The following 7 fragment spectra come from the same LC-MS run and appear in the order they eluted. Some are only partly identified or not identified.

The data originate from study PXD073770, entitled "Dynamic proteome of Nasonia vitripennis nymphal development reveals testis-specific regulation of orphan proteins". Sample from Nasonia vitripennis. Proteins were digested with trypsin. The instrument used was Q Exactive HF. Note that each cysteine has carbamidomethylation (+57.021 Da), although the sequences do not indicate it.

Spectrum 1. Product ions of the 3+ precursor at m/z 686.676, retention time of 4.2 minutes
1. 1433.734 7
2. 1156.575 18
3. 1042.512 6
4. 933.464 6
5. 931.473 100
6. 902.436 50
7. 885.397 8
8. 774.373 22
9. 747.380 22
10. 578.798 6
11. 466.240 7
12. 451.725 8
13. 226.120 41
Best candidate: KQQSSSQQPQPSPTQHHK [toss-up, 60%] / anything else [toss-up, 40%]
Assigned peaks: internal QP at 226.120, b8++ at 451.725, y8++ at 466.240, y10++ at 578.798, y6+ at 747.380, b7+ at 774.373, b8-NH3+ at 885.397, b8+ at 902.436, y8+ at 931.473, y9-NH3+ at 1042.512, y10+ at 1156.575

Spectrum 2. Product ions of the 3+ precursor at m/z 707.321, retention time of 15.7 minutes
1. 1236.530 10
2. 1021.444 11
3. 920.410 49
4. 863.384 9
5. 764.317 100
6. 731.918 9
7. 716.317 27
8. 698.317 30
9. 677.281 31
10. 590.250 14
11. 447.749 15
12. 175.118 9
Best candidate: EATKGDNPATNTGVSSGNEDR [very likely, 90%]
Mods: none
Formula: C82H134N28O38
Share of listed intensity explained: 92%
Backbone bonds with an ion: 9 of 20
Protein: Nuclear transcription factor Y subunit beta (100680201, A0A7M7LKL3)
Position in protein: 158-178
Assigned peaks: y1+ at 175.118, y5+ at 590.250, y6+ at 677.281, b7-H2O+ at 698.317, b7+ at 716.317, y7+ at 764.317, y8+ at 863.384, y9+ at 920.410, y10+ at 1021.444, y12+ at 1236.530

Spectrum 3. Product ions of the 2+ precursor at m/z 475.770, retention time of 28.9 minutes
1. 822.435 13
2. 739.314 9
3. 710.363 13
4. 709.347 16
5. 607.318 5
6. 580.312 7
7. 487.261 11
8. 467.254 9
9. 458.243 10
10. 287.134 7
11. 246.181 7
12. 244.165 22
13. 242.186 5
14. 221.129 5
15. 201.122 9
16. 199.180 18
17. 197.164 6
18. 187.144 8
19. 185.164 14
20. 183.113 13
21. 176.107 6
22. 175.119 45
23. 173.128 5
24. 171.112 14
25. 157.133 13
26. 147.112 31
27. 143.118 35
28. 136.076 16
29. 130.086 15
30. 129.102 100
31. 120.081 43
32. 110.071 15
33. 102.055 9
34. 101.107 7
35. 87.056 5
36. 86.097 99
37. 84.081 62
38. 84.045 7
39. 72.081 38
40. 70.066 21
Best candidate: KLEEYLR [near certain, 98%]
Mods: none
Formula: C43H71N11O13
Share of listed intensity explained: 37%
Backbone bonds with an ion: 4 of 6
Assigned peaks: immonium E-H2O at 84.045, immonium K-NH3 at 84.081, immonium L/I at 86.097, a1+ at 101.107, immonium E at 102.055, immonium Y at 136.076, y1+ at 175.119, b2+ at 242.186, p-NH3++ at 467.254, y4+ at 580.312, y5+ at 709.347, y6+ at 822.435

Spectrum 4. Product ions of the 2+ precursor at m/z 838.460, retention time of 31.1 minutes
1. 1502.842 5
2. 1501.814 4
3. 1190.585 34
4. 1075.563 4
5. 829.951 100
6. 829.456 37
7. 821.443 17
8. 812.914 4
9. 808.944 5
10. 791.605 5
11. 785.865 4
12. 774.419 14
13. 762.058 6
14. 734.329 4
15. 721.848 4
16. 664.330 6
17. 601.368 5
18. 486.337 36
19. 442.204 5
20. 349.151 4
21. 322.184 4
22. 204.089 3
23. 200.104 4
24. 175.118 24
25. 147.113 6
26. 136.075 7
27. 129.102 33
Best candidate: QYRQELKEDVIVR [very likely, 90%]
Mods: none
Formula: C73H122N22O23
Share of listed intensity explained: 69%
Backbone bonds with an ion: 4 of 12
Protein: PCI domain-containing protein (A0A7M6UV03)
Position in protein: 309-321
Assigned peaks: immonium Y at 136.075, y1+ at 175.118, y4+ at 486.337, y5+ at 601.368, y12++ at 774.419, p-H2O++ at 829.456, p-NH3++ at 829.951, b8+ at 1075.563, b9+ at 1190.585, b12+ at 1501.814

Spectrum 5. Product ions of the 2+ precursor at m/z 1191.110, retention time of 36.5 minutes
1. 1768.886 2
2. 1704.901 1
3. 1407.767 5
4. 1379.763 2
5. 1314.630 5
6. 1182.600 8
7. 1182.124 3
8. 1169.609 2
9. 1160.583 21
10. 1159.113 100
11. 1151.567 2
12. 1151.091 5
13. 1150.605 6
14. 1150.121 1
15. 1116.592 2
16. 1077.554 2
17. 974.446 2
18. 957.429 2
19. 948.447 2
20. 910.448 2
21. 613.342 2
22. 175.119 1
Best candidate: NALSARPITGQQAVPGAANM(+15.99)QNR [toss-up, 60%] / anything else [toss-up, 40%]
Assigned peaks: y1+ at 175.119, b6+ at 613.342, y9-CH4SO+ at 910.448, y9-NH3+ at 957.429, y9+ at 974.446, p-CH4SO++ at 1159.113, p-NH3++ at 1182.600, b14+ at 1407.767, y17+ at 1768.886

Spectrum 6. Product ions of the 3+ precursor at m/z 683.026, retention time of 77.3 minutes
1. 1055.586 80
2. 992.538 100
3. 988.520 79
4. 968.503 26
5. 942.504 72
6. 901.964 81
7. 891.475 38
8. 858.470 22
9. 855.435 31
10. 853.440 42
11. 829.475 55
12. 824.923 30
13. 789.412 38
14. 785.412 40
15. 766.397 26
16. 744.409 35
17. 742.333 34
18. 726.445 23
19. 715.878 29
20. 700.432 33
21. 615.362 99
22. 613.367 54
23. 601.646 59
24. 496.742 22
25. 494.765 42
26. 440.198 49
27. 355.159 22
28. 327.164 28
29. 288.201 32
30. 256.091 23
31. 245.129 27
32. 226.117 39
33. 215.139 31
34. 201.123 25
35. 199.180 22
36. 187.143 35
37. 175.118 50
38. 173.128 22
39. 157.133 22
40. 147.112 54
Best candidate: DSDKAPQHLLSYLQYIR [very likely, 90%]
Mods: none
Formula: C92H143N25O28
Share of listed intensity explained: 20%
Backbone bonds with an ion: 6 of 16
Protein: Signal recognition particle subunit SRP68 (100123460, A0A7M7GC05)
Position in protein: 323-339
Assigned peaks: y1+ at 175.118, y2+ at 288.201, b8++ at 440.198, b9++ at 496.742, b7+ at 742.333, y7+ at 942.504, y8+ at 1055.586

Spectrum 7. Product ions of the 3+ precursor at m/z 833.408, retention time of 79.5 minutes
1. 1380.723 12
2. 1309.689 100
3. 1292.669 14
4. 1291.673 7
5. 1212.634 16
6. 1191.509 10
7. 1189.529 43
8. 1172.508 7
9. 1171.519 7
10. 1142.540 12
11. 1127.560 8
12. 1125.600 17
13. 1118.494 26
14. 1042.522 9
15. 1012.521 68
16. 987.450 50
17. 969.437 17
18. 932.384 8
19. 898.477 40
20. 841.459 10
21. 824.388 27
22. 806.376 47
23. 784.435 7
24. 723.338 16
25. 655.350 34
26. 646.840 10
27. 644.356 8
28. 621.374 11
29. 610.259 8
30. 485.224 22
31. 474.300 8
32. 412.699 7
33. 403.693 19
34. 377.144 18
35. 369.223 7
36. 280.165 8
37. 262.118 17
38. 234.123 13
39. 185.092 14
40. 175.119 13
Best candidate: HQDQTLTYMAPSINGGYFSIVR [near certain, 99%]
Mods: none
Formula: C111H168N30O34S
Share of listed intensity explained: 85%
Backbone bonds with an ion: 15 of 21
Protein: Uncharacterized protein (100120779, A0A7M7G992)
Position in protein: 224-245
Assigned peaks: y1+ at 175.119, internal PS at 185.092, b7-H2O++ at 403.693, b7++ at 412.699, y4+ at 474.300, b8-H2O++ at 485.224, b5+ at 610.259, y5+ at 621.374, y12-NH3++ at 646.840, y12++ at 655.350, b6+ at 723.338, y6+ at 784.435, b7-H2O+ at 806.376, b7+ at 824.388, y7+ at 841.459, y8+ at 898.477, b8-H2O+ at 969.437, b8+ at 987.450, y9+ at 1012.521, b9+ at 1118.494, y10+ at 1125.600, b10-H2O+ at 1171.519, b10-NH3+ at 1172.508, b10+ at 1189.529, y11+ at 1212.634, y12-H2O+ at 1291.673, y12-NH3+ at 1292.669, y12+ at 1309.689, y13+ at 1380.723